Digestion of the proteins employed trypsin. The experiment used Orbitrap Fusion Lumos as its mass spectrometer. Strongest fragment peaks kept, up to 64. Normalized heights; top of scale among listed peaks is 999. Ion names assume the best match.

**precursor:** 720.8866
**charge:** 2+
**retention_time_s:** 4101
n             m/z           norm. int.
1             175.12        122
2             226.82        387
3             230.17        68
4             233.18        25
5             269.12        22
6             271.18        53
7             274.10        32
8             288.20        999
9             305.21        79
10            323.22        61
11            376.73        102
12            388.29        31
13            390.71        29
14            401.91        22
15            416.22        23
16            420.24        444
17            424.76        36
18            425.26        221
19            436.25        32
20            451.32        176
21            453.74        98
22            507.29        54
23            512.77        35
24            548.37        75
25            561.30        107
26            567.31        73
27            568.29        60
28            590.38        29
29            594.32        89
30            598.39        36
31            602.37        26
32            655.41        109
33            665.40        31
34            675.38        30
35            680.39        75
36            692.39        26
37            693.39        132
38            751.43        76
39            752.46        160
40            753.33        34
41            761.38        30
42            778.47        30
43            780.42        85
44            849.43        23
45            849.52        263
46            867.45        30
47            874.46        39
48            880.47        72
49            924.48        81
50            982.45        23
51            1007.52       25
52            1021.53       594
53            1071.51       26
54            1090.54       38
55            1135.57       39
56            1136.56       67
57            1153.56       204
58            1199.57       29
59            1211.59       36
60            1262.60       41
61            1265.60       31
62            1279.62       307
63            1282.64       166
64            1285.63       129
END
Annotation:
175.12 y1
271.18 y2-NH3
274.10 int(TGD)
288.20 y2
305.21 cleaved tag
420.24 b1
561.30 y5
567.31 b2
680.39 b3
751.43 b4
761.38 y7
874.46 y8
880.47 b5
1021.53 y9
1153.56 b8
Sequence: (tmtpro)-N(deam)FLAETGDIR (confidence 0.99)
Molecular formula: C57[13C]7H102N14[15N]2O21 | Monoisotopic mass: 1439.7581 Da | Error: +0.4 ppm | Matched intensity: 45% | Bond coverage: 7 of 9 | Stretches of unproven order: T6-D8